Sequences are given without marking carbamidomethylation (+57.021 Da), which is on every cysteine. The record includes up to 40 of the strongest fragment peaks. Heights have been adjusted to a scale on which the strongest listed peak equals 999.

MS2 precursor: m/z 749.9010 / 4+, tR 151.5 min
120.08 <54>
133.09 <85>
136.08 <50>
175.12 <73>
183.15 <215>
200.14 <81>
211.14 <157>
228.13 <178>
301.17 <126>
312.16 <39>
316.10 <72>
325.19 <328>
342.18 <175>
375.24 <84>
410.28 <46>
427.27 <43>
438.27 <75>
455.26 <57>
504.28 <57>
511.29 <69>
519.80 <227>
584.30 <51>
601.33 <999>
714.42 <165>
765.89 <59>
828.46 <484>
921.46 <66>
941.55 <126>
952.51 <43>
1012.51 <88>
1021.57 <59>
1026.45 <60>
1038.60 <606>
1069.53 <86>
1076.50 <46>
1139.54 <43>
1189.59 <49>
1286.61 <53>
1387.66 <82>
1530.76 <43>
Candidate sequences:
- LNNLTFLYLDHN[Deamidated]ALESVPLNLPESLR	about even
- LNNLTFLYLDHNALESVPLNLPESLR at M+1	less likely
Precursor neutral mass: 2995.575 Da
Peak assignments for the first candidate: immonium F at 120.08, immonium Y at 136.08, y1 at 175.12, internal PL-CO at 183.15, a2 at 200.14, internal PL at 211.14, b2 at 228.13, y5^2 at 301.17, internal PLN at 325.19, b3 at 342.18, y3 at 375.24, a4 at 427.27, internal PLNL at 438.27, b4 at 455.26, y4 at 504.28, y9-NH3^2 at 511.29, y9^2 at 519.80, y5-NH3 at 584.30, y5 at 601.33, y6 at 714.42, b13^2 at 765.89, y7 at 828.46, b16-H2O^2 at 921.46, y8 at 941.55, y9-NH3 at 1021.57, y9 at 1038.60, b13 at 1530.76

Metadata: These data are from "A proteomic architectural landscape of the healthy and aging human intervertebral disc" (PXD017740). Origin (species): Homo sapiens. Spatial proteomics of human lumbar intervertebral discs from a young and an aged cadaver, sampling 11 locations (outer and inner annulus fibrosus, nucleus pulposus and transition zone) across three disc levels to build a reference proteome and describe age-related changes. Recorded for this sample: material: intervertebral disc; extract: 4M guanidine hydrochloride extract, tryptic peptides; fraction: high pH reversed-phase fraction 2. Digested with trypsin. Data were collected with HCD fragmentation on Orbitrap Fusion Lumos.